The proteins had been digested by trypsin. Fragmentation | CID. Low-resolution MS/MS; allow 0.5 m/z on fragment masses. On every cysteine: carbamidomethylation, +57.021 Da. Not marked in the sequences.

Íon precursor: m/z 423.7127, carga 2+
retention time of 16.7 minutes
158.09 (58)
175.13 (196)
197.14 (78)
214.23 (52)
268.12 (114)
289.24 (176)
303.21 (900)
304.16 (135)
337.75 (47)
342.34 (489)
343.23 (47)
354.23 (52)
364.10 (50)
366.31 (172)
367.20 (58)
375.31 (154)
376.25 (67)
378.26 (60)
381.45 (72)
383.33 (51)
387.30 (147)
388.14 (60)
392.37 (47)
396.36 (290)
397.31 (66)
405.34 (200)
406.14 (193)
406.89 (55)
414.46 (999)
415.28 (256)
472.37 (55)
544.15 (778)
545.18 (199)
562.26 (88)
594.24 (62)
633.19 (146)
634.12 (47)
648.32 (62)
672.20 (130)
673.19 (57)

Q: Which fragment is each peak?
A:
  414.46 precursor-H2O++
  303.21 y(3)+
  544.15 b(6)+
  342.34 b(4)+
  545.18 b(6)+ iso1
  175.13 y(1)+
  633.19 y(7)+
  672.20 b(8)+
  268.12 b(3)-NH3+
  562.26 y(6)+
  197.14 b(2)-NH3+
  158.09 y(1)-NH3+
  673.19 b(8)+ iso1
  214.23 b(2)+
  634.12 y(7)+ iso1

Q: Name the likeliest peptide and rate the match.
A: GRAGSDGAR
Conf.: 0.99
Close rivals: none in contention

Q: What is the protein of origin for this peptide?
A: Collagen alpha-1(V) chain (Col5a1, O88207), residues 610 to 618.

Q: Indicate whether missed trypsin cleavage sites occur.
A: 1 left uncut: after R2.

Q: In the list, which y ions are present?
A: y1, y3, y6 and y7.

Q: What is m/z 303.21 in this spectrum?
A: The m/z 303.21 peak is y(3)+, meaning the last 3 residues (GAR), charge 1+.